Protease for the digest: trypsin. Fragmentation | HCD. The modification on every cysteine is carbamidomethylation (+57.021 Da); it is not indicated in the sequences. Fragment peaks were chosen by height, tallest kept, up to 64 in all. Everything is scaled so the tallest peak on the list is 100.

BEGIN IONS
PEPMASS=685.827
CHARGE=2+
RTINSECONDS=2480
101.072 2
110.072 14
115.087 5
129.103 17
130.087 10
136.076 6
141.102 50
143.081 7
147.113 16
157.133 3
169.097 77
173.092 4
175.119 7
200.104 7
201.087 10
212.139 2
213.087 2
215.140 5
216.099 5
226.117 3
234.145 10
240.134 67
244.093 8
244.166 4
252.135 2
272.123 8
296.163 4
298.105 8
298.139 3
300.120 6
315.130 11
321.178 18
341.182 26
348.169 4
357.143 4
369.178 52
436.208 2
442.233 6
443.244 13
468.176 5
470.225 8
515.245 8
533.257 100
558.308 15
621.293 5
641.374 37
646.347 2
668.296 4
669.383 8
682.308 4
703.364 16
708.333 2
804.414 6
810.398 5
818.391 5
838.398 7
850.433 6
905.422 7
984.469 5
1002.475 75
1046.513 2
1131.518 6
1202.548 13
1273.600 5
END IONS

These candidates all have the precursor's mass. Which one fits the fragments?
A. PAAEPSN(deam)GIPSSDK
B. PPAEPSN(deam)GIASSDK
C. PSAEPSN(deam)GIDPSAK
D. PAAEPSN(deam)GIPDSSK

It is D, PAAEPSN(deam)GIPDSSK.

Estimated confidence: very high
Explained peaks: int(AA-28) 115.087 | y1-18 129.103 | y1-17 130.087 | a2 141.102 | int(AA) 143.081 | y1 147.113 | b2 169.097 | int(AE-28) 173.092 | int(AE) 201.087 | a3 212.139 | int(PD) 213.087 | y2 234.145 | b3 240.134 | int(AAE) 272.123 | int(AEP) 298.139 | int(PSN(deam)) 300.120 | y3 321.178 | a4 341.182 | int(PSN(deam)G) 357.143 | b4 369.178 | y4 436.208 | int(PSN(deam)GI) 470.225 | y5-18 515.245 | y5 533.257 | y6 646.347 | b7 668.296 | y7 703.364 | a9 810.398 | y8 818.391 | b9 838.398 | y9 905.422 | y10-18 984.469 | y10 1002.475 | y11 1131.518 | y12 1202.548 | y13 1273.600